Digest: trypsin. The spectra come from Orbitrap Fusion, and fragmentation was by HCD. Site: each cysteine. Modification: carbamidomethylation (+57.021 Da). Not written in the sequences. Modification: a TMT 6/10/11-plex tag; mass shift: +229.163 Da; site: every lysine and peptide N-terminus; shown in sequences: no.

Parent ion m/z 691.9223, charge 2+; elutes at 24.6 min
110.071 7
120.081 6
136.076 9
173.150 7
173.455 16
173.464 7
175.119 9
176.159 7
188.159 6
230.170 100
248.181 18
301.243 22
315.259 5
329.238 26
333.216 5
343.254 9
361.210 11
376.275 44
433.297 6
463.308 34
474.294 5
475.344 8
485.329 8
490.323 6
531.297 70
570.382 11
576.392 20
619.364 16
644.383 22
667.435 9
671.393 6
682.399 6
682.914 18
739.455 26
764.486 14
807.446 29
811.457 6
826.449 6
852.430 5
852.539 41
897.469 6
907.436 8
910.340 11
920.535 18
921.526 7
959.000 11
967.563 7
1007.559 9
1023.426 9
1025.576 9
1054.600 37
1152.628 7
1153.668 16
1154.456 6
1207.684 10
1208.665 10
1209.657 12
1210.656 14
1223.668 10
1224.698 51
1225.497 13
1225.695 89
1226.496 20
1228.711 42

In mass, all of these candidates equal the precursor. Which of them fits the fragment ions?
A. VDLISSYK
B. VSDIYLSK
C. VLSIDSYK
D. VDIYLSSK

B fits best.

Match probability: 99%
Peak identities: Imm-Y (136.076) | whole tag (230.170) | a1 (301.243) | b1 (329.238) | y1 (376.275) | y2 (463.308) | b3 (531.297) | y3 (576.392) | b4 (644.383) | parent-H2O++ (682.914) | y4 (739.455) | b5 (807.446) | y5 (852.539) | b6 (920.535) | y6 (967.563) | b7 (1007.559) | y7 (1054.600)